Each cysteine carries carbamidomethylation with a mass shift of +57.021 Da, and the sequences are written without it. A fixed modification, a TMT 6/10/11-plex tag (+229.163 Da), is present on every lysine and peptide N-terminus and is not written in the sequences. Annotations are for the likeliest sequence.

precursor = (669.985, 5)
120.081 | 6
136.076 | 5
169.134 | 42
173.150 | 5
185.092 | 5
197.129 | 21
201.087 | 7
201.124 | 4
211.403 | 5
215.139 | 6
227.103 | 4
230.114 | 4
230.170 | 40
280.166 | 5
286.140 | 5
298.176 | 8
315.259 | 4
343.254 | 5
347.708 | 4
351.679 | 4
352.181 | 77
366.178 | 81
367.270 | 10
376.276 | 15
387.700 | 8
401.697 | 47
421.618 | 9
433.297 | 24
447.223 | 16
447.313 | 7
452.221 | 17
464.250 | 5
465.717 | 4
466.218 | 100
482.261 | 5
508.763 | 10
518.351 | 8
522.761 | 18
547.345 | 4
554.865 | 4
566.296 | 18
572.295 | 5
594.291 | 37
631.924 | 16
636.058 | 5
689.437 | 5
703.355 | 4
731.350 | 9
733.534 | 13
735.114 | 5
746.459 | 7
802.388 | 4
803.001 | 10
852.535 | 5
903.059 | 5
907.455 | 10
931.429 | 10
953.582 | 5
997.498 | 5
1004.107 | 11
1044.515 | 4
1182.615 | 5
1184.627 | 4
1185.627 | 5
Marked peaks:
376.276	y1
733.534	y2
367.270	y2++
631.924	y5++
421.618	y5+++
689.437	y6++
746.459	y7++
803.001	y8++
852.535	y9++
903.059	y10++
953.582	y11++
636.058	y11+++
1004.107	y12++
735.114	y14+++
447.223	b2
594.291	b3
731.350	b4
366.178	b4++
802.388	b5
401.697	b5++
931.429	b6
466.218	b6++
1044.515	b7
522.761	b7++
572.295	b8++
566.296	a3
703.355	a4
169.134	VP-CO internal
197.129	VP internal
201.087	AE internal
201.124	VT internal
280.166	PVT-H2O internal
298.176	PVT internal
120.081	Imm-F
230.170	cleaved tag
Peptide matches:
* GCFHAEIVPVTTTVLNDKGDKK | 0.99
Molecular formula: C138[13C]16H253N33[15N]4O42S
Calculated mass: 3344.8938 Da
Matched intensity: 70%
Bond coverage: 17 of 21
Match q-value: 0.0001
Source protein: 3-ketoacyl-CoA thiolase B, peroxisomal (Acaa1b, Q8VCH0)
Protein positions: 217-238
Organism: Mus musculus

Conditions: The specimen is from Mus musculus. Sample details: material: liver. Digestion was done with trypsin. The measurements were made on Q Exactive HF.